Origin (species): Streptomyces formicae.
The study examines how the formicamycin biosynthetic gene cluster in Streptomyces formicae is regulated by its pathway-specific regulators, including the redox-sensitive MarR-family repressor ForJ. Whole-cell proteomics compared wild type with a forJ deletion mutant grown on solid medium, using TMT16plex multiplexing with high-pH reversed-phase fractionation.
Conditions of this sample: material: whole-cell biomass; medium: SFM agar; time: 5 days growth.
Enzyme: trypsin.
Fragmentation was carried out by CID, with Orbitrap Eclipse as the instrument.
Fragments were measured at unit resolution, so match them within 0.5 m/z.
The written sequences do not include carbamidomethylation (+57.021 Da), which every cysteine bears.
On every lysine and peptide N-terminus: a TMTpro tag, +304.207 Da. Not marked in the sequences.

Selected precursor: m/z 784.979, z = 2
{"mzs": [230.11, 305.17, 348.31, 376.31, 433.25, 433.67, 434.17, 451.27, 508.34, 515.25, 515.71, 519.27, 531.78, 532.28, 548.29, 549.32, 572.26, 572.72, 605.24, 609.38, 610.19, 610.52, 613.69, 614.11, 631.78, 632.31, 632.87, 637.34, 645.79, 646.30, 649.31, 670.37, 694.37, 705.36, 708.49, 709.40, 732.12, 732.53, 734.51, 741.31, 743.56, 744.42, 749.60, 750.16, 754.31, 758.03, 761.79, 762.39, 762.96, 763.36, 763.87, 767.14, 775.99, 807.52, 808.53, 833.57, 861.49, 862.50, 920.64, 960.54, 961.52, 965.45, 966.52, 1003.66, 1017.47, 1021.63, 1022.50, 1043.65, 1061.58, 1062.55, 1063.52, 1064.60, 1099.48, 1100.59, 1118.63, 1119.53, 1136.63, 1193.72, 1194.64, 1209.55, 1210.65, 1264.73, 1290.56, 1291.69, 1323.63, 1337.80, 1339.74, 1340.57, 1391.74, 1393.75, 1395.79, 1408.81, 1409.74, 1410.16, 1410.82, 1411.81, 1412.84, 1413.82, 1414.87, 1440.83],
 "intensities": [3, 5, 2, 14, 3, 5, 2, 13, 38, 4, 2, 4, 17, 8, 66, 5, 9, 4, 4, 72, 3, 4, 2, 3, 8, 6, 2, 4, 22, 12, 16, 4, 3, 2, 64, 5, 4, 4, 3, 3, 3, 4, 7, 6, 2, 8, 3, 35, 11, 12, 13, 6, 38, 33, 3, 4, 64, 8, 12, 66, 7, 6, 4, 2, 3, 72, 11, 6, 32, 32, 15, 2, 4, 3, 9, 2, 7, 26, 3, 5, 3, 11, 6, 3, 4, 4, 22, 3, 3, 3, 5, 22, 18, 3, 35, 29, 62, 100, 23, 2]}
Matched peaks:
451.27 → y1
508.34 → y2
609.38 → y3
708.49 → y4
807.52 → y5
920.64 → y6
1021.63 → y7
1136.63 → y8
1193.72 → y9
376.31 → b1
548.29 → b3
649.31 → b4
762.39 → b5
861.49 → b6
960.54 → b7
1061.58 → b8
1118.63 → b9
1003.66 → y7-H2O
744.42 → b5-H2O
1043.65 → b8-H2O
348.31 → a1
775.99 → precursor-H2O^2
549.32 → b3+i
610.19 → y3+i
709.40 → y4+i
808.53 → y5+i
862.50 → b6+i
961.52 → b7+i
1022.50 → y7+i
1119.53 → b9+i
1194.64 → y9+i
Peptide candidates: {"AGDTLVVTGK": "99%"}
Elemental formula: C57[13C]14H123N13[15N]4O21
Intensity explained: 52%
Bonds covered: 9 of 9
Neutral mass: 1567.943 Da
Residues the ladder does not order: none